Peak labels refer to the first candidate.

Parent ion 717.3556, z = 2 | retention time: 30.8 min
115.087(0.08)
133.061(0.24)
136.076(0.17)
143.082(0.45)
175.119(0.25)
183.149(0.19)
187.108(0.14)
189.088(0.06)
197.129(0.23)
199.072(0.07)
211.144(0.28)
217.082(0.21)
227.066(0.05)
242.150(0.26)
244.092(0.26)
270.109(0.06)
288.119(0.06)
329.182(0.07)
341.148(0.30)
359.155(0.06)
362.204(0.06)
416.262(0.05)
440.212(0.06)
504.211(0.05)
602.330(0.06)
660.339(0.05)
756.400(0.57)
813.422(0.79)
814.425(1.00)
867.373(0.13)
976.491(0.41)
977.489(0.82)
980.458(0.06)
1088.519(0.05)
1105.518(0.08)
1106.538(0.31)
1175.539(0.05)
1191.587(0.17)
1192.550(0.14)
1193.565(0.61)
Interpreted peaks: a2 (115.087), immonium Y (136.076), b2 (143.082), y1 (175.119), b3 (242.150), int. GGE (244.092), b4 (329.182), int. PGGE (341.148), y3 (416.262), b5-H2O (440.212), y5 (602.330), y7 (756.400), y8 (813.422), y9 (976.491), y10 (1105.518), y11-NH3 (1175.539), y11 (1192.550)
Proposed peptide: AAVSEYGPGGEQLR [high]
Modified residues: none | Elemental formula: C61H96N18O22 | Theoretical neutral mass: 1432.6947 Da | Measured neutral mass: 1432.697 Da | Order not fixed by the main ion series: P8-G9, G10-E11, Q12-L13

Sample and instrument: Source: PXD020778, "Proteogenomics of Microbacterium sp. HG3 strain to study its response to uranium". organism=Microbacterium sp. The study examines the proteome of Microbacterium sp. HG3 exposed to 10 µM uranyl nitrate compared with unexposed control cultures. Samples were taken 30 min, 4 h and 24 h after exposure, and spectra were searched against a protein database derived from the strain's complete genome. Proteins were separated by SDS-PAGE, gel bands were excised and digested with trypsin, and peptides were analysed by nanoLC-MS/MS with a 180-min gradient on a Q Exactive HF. Recorded for this sample: strain: HG3. Enzymatic digestion was performed using trypsin. Spectra were acquired on Q Exactive HF.